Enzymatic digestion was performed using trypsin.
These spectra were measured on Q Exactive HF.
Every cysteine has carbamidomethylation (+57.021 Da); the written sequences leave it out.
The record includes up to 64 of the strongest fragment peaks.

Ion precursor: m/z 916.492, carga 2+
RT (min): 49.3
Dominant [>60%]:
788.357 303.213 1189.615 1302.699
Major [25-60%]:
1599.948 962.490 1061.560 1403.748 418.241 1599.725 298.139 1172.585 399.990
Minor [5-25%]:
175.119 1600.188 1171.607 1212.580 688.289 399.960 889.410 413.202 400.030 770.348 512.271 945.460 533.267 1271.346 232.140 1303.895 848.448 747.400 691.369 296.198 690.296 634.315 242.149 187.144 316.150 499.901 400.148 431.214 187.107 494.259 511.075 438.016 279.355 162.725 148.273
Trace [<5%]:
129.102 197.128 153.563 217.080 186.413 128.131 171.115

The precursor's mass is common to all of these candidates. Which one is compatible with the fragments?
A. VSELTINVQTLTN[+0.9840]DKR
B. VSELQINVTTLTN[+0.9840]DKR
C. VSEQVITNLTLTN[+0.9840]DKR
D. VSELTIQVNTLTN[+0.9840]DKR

VSELTIQVNTLTN[+0.9840]DKR (D).

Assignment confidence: confident, 99%
Peak annotations:
m/z 175.119: y1
m/z 187.107: b2
m/z 217.080: int. SE
m/z 242.149: int. IQ
m/z 298.139: b3-H2O
m/z 303.213: y2
m/z 316.150: b3
m/z 418.241: y3
m/z 431.214: int. SELT
m/z 512.271: b5-H2O
m/z 533.267: y4
m/z 634.315: y5
m/z 747.400: y6
m/z 848.448: y7
m/z 945.460: y8-NH3
m/z 962.490: y8
m/z 1061.560: y9
m/z 1171.607: y10-H2O
m/z 1172.585: y10-NH3
m/z 1189.615: y10
m/z 1302.699: y11
m/z 1403.748: y12